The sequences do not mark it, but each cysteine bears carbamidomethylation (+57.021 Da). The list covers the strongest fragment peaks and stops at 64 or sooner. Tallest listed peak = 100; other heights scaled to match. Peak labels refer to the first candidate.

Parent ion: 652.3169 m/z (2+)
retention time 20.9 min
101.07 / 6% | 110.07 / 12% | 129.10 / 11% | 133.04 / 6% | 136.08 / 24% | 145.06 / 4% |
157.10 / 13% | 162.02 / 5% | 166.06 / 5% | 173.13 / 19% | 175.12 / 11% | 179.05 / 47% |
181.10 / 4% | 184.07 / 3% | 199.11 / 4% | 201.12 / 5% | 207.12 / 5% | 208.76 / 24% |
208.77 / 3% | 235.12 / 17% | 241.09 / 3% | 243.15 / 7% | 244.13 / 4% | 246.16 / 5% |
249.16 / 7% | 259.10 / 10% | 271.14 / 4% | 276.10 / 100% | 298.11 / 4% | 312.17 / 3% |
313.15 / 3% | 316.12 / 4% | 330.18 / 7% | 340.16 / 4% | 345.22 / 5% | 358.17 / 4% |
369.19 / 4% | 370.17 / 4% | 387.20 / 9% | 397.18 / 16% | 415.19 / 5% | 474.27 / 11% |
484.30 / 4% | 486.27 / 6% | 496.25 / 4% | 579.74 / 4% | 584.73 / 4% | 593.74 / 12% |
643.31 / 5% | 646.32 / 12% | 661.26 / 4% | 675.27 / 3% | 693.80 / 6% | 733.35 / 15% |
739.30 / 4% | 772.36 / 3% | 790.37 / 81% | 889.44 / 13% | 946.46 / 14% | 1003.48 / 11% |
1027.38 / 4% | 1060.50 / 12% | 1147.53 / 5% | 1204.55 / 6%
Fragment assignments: y1 +R at 175.12; y2 +A at 246.16; y3 +V at 345.22; y4 +E at 474.27; y6 +GD at 646.32; y7 +S at 733.35; y8 +G at 790.37; y9 +V at 889.44; y10 +G at 946.46; y11 +G at 1003.48; y12 +G at 1060.50; y13 +S at 1147.53; y14 +G at 1204.55; b2 +VG at 157.10; b3 +S at 244.13; b5 +GG at 358.17; b6 +G at 415.19; y8-H2O at 772.36; b5-H2O at 340.16; b6-H2O at 397.18; b7-H2O at 496.25; a2 at 129.10; a5 at 330.18; a6 at 387.20; p-H2O^2 at 643.31; internal GSGG at 259.10; internal GGGV at 271.14
Sequence: VGSGGGVGSGDEVAR (99%)
PTMs: none | Theoretical neutral mass: 1302.6164 Da | Precursor mass error: +2.2 ppm | Bond coverage: 13 of 14 | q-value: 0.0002 | Observed mass: 1302.619 Da | Order not shown by the fragments: G10-D11

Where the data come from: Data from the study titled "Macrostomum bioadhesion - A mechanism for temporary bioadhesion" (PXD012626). The sample under study is from Macrostomum lignano. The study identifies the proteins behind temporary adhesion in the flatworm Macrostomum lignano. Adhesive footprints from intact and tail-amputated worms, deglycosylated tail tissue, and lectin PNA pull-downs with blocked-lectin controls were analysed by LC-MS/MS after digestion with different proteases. Recorded for this sample: strain: DV1; material: tail tissue; extract: deglycosylated. Enzymatic digestion was performed using trypsin. Spectra from Q Exactive, fragmentation method HCD.